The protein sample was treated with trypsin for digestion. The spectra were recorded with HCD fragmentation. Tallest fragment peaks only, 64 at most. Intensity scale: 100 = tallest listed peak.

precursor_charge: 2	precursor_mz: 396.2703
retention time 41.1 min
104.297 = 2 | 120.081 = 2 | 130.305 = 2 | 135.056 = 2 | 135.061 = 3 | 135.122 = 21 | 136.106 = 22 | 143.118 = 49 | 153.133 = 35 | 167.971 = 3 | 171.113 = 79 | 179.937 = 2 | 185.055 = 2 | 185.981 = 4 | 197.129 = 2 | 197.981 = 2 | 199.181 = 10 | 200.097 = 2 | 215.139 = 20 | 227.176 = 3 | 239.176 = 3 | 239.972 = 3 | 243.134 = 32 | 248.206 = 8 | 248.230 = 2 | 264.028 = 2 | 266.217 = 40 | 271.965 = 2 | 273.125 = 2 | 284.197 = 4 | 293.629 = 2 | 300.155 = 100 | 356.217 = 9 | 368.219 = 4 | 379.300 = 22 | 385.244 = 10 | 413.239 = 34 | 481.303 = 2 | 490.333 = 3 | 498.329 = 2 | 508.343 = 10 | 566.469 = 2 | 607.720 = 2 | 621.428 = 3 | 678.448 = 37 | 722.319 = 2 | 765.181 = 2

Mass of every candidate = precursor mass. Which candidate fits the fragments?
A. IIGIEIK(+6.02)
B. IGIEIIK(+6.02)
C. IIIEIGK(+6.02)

B; IGIEIIK(+6.02). Matching the b and y ions to the spectrum gives 6 for A, 9 for B and 3 for C.

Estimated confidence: 0.99
Annotated peaks: 300.155 [int(GIE)]; 171.113 [b_2]; 143.118 [a_2]; 266.217 [y_2]; 678.448 [y_6]; 153.133 [y_1]; 413.239 [b_4]; 243.134 [int(IE)]; 379.300 [y_3]; 136.106 [y_1-NH3]; 135.122 [y_1-H2O]; 215.139 [int(IE-CO)]; 199.181 [int(II-CO)]; 508.343 [y_4]; 385.244 [a_4]; 356.217 [int(IEI)]; 248.206 [y_2-H2O]; 284.197 [b_3]; 621.428 [y_5]; 490.333 [y_4-H2O]; 227.176 [int(II)]